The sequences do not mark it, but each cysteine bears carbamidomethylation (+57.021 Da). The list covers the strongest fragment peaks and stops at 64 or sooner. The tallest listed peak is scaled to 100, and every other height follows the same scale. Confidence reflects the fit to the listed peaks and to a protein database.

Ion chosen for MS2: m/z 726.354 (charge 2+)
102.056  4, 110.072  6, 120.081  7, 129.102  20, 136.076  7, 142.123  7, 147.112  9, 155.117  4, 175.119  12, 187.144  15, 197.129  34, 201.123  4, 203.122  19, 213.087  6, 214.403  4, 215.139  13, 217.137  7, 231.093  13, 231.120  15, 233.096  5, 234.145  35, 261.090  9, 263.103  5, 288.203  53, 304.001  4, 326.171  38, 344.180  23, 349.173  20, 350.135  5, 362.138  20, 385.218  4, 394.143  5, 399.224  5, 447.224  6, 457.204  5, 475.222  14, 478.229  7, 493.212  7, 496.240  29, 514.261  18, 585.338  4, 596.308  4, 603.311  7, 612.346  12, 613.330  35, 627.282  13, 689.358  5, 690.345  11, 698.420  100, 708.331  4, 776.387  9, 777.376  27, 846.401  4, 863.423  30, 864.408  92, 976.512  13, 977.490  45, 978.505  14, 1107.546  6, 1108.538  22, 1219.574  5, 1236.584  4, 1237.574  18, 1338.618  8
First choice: ITEMISSSAEN(+0.98)IR
Certainty: 98%
Not ruled out: nothing close
Calculated monoisotopic mass: 1450.6974 Da; Cleavages seen: 10 of 12; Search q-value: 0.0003; Organism: Helicobacter cinaedi; Precursor neutral mass: 1450.693 Da; Order taken from the database: A9-N11
Peak assignments: 102.06 E immonium; 175.12 y1+; 187.14 a2+; 197.13 b2-H2O+; 201.12 int. IS; 215.14 b2+; 233.10 int. EM-CO; 261.09 int. EM; 288.20 y2+; 326.17 b3-H2O+; 344.18 b3+; 362.14 int. TEM; 385.22 y3-H2O+; 475.22 b4+; 514.26 y4-H2O+; 603.31 y5+; 690.35 y6+; 777.38 y7+; 846.40 y8-H2O+; 864.41 y8+; 977.49 y9+; 1108.54 y10+; 1219.57 y11-H2O+; 1237.57 y11+; 1338.62 y12+

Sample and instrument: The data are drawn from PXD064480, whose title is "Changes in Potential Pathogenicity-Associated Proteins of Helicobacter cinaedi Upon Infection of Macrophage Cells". The sample derives from Helicobacter cinaedi CCUG 18818 = ATCC BAA-847. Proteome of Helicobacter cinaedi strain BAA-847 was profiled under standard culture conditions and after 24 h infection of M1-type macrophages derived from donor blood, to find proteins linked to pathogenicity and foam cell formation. Conditions of this sample: strain: ATCC BAA-847. The peptides result from digestion with trypsin. Data acquired on Q Exactive HF.